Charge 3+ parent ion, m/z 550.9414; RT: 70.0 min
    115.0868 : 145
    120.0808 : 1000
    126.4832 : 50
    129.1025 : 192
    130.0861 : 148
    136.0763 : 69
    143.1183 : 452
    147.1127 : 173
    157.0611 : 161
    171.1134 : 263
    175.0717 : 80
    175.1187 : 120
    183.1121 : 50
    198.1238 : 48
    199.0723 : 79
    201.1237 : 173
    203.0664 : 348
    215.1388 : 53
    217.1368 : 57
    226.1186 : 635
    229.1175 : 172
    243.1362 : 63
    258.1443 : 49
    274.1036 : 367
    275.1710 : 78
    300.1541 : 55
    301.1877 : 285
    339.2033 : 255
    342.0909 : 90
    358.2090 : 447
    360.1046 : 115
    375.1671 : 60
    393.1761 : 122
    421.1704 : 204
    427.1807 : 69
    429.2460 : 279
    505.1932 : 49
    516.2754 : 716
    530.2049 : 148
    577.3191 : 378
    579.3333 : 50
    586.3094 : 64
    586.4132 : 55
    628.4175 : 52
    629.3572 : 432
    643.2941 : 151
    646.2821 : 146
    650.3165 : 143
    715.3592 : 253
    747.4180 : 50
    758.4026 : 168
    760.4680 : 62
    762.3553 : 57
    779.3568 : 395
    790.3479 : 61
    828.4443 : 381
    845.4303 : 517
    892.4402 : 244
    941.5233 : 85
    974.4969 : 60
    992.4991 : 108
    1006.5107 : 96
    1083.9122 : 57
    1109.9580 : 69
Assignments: 147.1127 -> y1 | 275.1710 -> y2 | 650.3165 -> y5 | 779.3568 -> y6 | 892.4402 -> y7 | 203.0664 -> b2 | 274.1036 -> b3 | 421.1704 -> b4 | 646.2821 -> b6 | 129.1025 -> y1-H2O | 130.0861 -> y1-NH3 | 258.1443 -> y2-NH3 | 715.3592 -> y6-CH4SO | 828.4443 -> y7-CH4SO | 941.5233 -> y8-CH4SO | 175.0717 -> a2 | 393.1761 -> a4 | 339.2033 -> int PQI | 505.1932 -> int LEDM[Oxidation] | 120.0808 -> immonium F
Top candidate: SDAFPQILEDM[Oxidation]IQK 99%
Calculated mass: 1649.7971 Da | Precursor error: +3.2 ppm | Share of listed intensity explained: 39% | Protein match: MEK2 (mek2, A0A8S8ZHY0) | Residues: 291-304 | Protein's organism: Sordaria macrospora | Stretches of unproven order: S1-D2, P5-Q6, D10-I12

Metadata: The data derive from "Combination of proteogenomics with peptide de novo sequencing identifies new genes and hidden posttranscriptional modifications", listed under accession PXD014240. The sample under study is from Sordaria macrospora. Sample conditions: strain: R19027 (wild type); genotype: wild type; genome: PRJNA391581; material: mycelium; time: 7 days; medium: BMM liquid medium; method: trypsin digestion, pH 8. The protease used was trypsin.